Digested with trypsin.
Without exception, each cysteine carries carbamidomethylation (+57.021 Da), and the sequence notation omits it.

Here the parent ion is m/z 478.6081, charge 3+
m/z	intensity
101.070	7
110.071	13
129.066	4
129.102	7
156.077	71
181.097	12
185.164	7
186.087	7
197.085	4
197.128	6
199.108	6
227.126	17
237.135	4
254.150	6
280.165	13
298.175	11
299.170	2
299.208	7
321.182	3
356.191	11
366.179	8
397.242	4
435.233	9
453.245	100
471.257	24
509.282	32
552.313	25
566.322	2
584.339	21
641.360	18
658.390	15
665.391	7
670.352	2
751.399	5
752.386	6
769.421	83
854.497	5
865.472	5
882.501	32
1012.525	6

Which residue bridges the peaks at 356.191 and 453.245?
A gap of 97.054 fits proline (P), residue mass 97.053.

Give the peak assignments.
156.077 [y1 +H]; 356.191 [y3 +TV]; 453.245 [y4 +P]; 227.126 [y4(2+)]; 552.313 [y5 +V]; 665.391 [y6 +I]; 299.208 [b3 +KAV]; 471.257 [b5 +GD]; 584.339 [b6 +L]; 641.360 [b7 +G]; 321.182 [b7(2+)]; 769.421 [b8 +Q]; 882.501 [b9 +I]; 237.135 [y2-H2O]; 435.233 [y4-H2O]; 566.322 [b6-H2O]; 751.399 [b8-H2O]; 752.386 [b8-NH3]; 865.472 [b9-NH3]; 181.097 [internal PT-H2O]; 186.087 [internal GQ]; 197.128 [internal VP]; 199.108 [internal PT]; 280.165 [internal VPT-H2O]; 298.175 [internal VPT]; 299.170 [internal LGQ]; 397.242 [internal VPTV]; 101.070 [imm. Q]; 110.071 [imm. H]

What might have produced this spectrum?
KAVGDLGQIVPTVH - confident, 99%

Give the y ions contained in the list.
y1, y3, y4, y5 and y6.

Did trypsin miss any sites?
Cleavage was missed after K1, for a total of 1.